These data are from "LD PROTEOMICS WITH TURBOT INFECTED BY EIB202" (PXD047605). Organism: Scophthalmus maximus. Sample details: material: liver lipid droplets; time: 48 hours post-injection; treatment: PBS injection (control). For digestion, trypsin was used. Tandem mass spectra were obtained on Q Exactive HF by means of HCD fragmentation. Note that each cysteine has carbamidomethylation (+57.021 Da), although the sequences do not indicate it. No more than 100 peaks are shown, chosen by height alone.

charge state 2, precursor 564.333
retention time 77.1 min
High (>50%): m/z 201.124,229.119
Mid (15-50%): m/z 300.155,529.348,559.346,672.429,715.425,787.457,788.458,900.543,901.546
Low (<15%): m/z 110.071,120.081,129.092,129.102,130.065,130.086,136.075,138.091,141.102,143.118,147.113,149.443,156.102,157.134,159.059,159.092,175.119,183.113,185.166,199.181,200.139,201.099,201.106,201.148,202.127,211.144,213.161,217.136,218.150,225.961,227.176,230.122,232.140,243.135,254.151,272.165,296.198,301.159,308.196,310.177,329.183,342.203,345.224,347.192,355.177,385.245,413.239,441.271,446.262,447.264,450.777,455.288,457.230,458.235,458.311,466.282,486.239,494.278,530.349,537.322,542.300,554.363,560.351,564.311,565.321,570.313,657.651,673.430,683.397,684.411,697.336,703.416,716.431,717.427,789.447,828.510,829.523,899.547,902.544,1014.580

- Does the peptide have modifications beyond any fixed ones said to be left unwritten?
  No, none.

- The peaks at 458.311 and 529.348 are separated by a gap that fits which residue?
  Subtraction gives 71.037, which matches the residue mass of alanine (A) (71.037).

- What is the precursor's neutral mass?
  1126.651 Da, which is the difference m/z − 1.00728 multiplied by 2.

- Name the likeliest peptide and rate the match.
  LDALWALLGR
Assignment confidence: 99%

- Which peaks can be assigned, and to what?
  201.12 a2, 229.12 b2, 715.43 y6, 300.16 b3, 529.35 y5, 716.43 y6 13C, 899.55 y8, 202.13 a2 13C, 230.12 b2 13C, 828.51 y7, 159.09 imm. W, 458.31 y4, 530.35 y5 13C, 1014.58 y9, 227.18 int(LL), 175.12 y1, 199.18 int(LL-28), 232.14 y2, 413.24 b4, 345.22 y3, 385.25 a4, 301.16 b3 13C
Probable second peptide in the scan: DLLDILVEAK (2+, m/z 564.83): 147.11 y1, 218.15 y2, 342.20 b3, 347.19 y3, 446.26 y4, 457.23 b4, 559.35 y5, 570.31 b5, 672.43 y6, 683.40 b6, 787.46 y7, 900.54 y8